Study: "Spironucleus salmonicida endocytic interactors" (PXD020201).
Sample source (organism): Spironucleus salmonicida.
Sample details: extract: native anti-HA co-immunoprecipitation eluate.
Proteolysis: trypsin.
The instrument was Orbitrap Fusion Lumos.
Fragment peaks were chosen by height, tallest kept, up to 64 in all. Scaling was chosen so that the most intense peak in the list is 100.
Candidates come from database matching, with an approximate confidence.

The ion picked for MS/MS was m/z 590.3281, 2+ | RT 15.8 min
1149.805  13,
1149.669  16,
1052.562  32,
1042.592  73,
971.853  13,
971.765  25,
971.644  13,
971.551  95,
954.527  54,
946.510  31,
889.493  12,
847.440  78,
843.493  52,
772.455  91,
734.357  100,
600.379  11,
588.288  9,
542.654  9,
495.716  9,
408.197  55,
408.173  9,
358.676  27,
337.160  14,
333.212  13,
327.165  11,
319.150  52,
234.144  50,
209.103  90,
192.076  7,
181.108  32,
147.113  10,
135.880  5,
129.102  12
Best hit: HAQAPTQIVSK
Confidence in the match: 99%
Also possible: none
Chemical formula: C51H86N16O16 | Precursor mass error: +0.7 ppm | Matched intensity: 84% | Backbone bonds with an ion: 8 of 10 | Protein: HECT domain-containing protein (SS50377_20383, A0A9P8LZF7) | Protein positions: 104-114 | Protein's organism: Spironucleus salmonicida
Identified fragments: 129.102: y(1)-H2O, 147.113: y(1), 181.108: a(2), 209.103: b(2), 234.144: y(2), 319.150: b(3)-H2O, 327.165: PTQ internal, 333.212: y(3), 337.160: b(3), 358.676: b(7)-H2O 2+, 408.197: b(4), 588.288: b(6)-H2O, 734.357: b(7), 772.455: y(7), 843.493: y(8), 847.440: b(8), 946.510: b(9), 954.527: y(9)-NH3, 971.551: y(9), 1042.592: y(10)